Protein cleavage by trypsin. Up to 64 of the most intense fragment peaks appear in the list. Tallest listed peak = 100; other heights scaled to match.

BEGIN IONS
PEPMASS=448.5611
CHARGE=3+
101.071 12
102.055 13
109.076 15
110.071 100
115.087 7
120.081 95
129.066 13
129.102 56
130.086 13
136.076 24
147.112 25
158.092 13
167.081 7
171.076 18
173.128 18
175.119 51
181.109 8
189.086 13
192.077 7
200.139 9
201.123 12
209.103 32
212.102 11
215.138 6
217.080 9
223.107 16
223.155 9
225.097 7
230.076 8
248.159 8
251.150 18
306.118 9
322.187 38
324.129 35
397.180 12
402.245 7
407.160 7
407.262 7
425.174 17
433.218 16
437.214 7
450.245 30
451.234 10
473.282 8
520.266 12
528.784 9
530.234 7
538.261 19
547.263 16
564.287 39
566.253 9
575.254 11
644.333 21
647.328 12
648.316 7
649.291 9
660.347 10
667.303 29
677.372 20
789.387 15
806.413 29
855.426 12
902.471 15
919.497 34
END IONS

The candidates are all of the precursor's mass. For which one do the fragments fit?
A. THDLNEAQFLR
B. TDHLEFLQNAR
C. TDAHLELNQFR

C, that is, TDAHLELNQFR. Matches (b and y ions) = 1 for A, 2 for B and 12 for C.

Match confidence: 99%
Assignments: 110.071 is immonium H; 120.081 is immonium F; 175.119 is y1; 564.287 is y4; 322.187 is y2; 324.129 is int. DAH; 919.497 is y7; 209.103 is int. AH; 450.245 is y3; 806.413 is y6; 667.303 is b6; 677.372 is y5; 538.261 is b5; 251.150 is int. HL; 425.174 is b4; 547.263 is y4-NH3; 433.218 is y3-NH3; 789.387 is y6-NH3; 902.471 is y7-NH3; 102.055 is immonium E; 158.092 is y1-NH3; 189.086 is a2; 101.071 is immonium Q; 397.180 is a4; 520.266 is y8-NH3++; 660.347 is y5-NH3; 649.291 is b6-H2O; 217.080 is b2; 223.155 is int. HL-CO; 528.784 is y8++; 181.109 is int. AH-CO; 437.214 is int. DAHL